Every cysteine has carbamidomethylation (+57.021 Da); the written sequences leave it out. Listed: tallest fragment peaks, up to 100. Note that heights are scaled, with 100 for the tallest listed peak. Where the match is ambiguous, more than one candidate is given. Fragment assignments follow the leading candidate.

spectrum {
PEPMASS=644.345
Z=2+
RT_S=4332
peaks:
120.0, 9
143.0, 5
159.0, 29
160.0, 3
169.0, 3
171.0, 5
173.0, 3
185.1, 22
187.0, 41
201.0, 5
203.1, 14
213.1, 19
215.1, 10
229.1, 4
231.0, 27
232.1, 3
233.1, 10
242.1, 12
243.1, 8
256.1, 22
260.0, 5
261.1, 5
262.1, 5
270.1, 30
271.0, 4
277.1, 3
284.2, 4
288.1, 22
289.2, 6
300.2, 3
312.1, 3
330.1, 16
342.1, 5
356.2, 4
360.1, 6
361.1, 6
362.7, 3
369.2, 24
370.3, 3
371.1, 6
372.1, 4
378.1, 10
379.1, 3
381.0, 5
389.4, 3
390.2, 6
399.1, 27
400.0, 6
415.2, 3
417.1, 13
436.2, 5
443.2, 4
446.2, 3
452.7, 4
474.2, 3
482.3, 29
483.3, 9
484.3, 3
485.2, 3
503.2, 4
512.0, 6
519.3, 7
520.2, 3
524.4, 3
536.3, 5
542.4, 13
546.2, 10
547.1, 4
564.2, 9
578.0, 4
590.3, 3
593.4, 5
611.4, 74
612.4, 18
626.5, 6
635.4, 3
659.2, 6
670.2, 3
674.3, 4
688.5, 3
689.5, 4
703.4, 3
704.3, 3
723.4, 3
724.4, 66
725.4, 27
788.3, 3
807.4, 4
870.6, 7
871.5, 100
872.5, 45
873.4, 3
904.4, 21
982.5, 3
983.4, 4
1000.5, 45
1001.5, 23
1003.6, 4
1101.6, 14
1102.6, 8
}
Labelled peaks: y1 at 185.1, y2 at 256.1, y3 at 369.2, y4 at 482.3, y5 at 611.4, y6 at 724.4, y7 at 871.5, y8 at 1000.5, y9 at 1101.6, b2 at 187.0, b3 at 288.1, b4 at 417.1, b5 at 564.2, y5-H2O at 593.4, y8-H2O at 982.5, y9-H2O^2+ at 542.4, b2-H2O at 169.0, b3-H2O at 270.1, b4-H2O at 399.1, b5-H2O at 546.2, b6-H2O at 659.2, b7-H2O at 788.3, a2 at 159.0, a3 at 260.0, a5 at 536.3, F immonium at 120.0, y3 13C at 370.3, b4-H2O 13C at 400.0, y4 13C at 483.3, b5-H2O 13C at 547.1, y5 13C at 612.4, y6 13C at 725.4, y7 13C at 872.5, y8 13C at 1001.5, y9 13C at 1102.6
Interpretation: DATEFIEILAR[+10.0083]
Match confidence: secure
Modifications: a heavy SILAC label on R11
Formula: C51[13C]6H92N10[15N]4O19
Monoisotopic mass: 1286.6746 Da
Share of listed intensity explained: 68%
Taxon: Saccharomyces cerevisiae
Observed mass: 1286.675 Da
Order not shown by the fragments: D1-A2

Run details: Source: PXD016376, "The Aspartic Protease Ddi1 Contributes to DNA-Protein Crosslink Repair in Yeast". The analysed material came from Saccharomyces cerevisiae. The study asks whether the conserved aspartic protease Ddi1 helps repair DNA-protein crosslinks in budding yeast. Chromatin from yeast lacking WSS1 and DDI1, complemented with either wild-type DDI1 or the protease-dead ddi1-D220A and treated with hydroxyurea, was compared by SILAC proteomics. The digestion used trypsin. Which instrument and fragmentation? Orbitrap Fusion and HCD. Fragment tolerance: 0.5 m/z.